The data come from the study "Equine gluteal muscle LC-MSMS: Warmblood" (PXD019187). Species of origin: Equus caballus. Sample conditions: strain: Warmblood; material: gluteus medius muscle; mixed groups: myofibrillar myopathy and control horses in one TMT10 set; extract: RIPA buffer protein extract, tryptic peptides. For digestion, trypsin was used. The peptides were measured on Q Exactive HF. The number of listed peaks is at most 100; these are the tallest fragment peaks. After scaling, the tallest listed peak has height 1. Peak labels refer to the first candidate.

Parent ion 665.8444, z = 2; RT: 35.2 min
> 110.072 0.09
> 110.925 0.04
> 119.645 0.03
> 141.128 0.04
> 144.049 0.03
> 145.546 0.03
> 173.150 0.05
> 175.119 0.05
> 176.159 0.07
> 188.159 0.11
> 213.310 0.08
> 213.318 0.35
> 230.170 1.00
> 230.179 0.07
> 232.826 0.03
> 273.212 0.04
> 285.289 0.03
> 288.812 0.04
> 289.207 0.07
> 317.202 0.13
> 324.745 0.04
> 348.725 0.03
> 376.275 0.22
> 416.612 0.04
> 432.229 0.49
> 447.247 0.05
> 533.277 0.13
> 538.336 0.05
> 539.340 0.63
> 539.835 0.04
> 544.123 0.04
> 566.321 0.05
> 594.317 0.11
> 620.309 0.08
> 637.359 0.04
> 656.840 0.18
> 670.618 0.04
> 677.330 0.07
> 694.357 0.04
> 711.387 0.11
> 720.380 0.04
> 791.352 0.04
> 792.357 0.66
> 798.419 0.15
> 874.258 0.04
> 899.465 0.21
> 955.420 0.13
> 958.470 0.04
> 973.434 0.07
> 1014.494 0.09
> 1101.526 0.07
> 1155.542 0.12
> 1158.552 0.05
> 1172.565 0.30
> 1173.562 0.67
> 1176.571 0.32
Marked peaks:
230.170	cleaved tag
792.357	b6
539.340	y2
432.229	b2
376.275	y1
899.465	y6
656.840	p-H2O++
798.419	y5
533.277	b3
955.420	b7
317.202	b1
711.387	y4
1014.494	y7
620.309	b4
677.330	b5
289.207	a1
694.357	y4-NH3
Putative peptide: (+229.16)-SDTSGDYK(+229.16) 99%
Theoretical neutral mass: 1329.6818 Da
Bonds covered: 7 of 7
Precursor neutral mass: 1329.674 Da
Order not shown by the fragments: none